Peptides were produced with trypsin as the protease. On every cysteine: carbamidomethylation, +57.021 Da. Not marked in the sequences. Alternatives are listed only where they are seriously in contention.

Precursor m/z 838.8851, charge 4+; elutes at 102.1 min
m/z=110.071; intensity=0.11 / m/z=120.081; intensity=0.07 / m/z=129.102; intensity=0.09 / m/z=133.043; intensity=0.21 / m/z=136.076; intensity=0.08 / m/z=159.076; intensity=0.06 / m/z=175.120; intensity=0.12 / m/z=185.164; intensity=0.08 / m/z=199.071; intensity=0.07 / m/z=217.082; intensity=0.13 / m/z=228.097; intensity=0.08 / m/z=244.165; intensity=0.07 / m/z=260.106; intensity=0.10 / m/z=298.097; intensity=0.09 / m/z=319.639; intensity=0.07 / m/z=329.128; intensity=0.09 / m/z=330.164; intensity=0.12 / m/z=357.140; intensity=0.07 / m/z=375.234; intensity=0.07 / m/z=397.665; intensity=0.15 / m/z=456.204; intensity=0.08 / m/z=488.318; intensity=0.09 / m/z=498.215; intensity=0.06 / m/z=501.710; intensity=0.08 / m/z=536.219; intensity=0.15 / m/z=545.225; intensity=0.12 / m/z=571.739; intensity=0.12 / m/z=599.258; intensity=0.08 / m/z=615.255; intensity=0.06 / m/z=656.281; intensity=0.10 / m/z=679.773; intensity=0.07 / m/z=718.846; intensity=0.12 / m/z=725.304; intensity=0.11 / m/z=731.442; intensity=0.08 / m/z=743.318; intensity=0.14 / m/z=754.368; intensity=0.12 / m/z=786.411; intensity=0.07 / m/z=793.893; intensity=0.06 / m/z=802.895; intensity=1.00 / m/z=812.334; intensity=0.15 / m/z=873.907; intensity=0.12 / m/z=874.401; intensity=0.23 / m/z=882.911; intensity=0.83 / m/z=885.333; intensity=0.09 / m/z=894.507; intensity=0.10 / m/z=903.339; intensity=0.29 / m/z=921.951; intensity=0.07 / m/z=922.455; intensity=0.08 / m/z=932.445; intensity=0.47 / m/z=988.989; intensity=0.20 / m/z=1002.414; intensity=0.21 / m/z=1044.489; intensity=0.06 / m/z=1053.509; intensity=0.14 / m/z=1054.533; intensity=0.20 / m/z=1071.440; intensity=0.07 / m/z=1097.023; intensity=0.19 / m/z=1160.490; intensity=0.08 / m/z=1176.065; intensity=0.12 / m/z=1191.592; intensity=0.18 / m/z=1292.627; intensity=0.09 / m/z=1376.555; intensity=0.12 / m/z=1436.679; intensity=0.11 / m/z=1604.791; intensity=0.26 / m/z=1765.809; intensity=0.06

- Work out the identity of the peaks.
  802.90	y15²⁺
882.91	y16²⁺
932.45	y17²⁺
903.34	b8
1604.79	y15
874.40	y16-NH3²⁺
133.04	Imm-C(cam)
1002.41	b9
988.99	y18²⁺
1054.53	y9
1097.02	y20²⁺
1191.59	y10
536.22	b10-H2O²⁺
1053.51	y19²⁺
743.32	b7
217.08	SE internal
330.16	SEL internal
571.74	b11-H2O²⁺
754.37	y14²⁺
1376.56	b13
545.23	b10²⁺
718.85	y13²⁺
175.12	y1
873.91	y16-H2O²⁺
1176.07	y22²⁺
1436.68	y13
110.07	Imm-H
725.30	b7-H2O
656.28	b6
894.51	y8
260.11	CV internal
1292.63	y11
329.13	CPA internal
298.10	b2
885.33	b8-H2O
488.32	y4
501.71	b9²⁺
731.44	y7
136.08	Imm-Y
599.26	b5
1160.49	b11
319.64	b6-H2O²⁺
1071.44	b10-H2O
199.07	SE-H2O internal
375.23	y3
679.77	b13-H2O²⁺
1044.49	y19-H2O²⁺
615.26	b12-H2O²⁺
159.08	TG internal
793.89	y15-H2O²⁺
498.22	b4

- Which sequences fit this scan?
  HCLSTGSCVSASELVCPAGSTHCYSGVLSLR
P(correct): 99%
Lower-ranked matches: nothing close

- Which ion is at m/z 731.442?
  You are looking at y7 at m/z 731.442, which corresponds to the last 7 residues (SGVLSLR), charge 1+.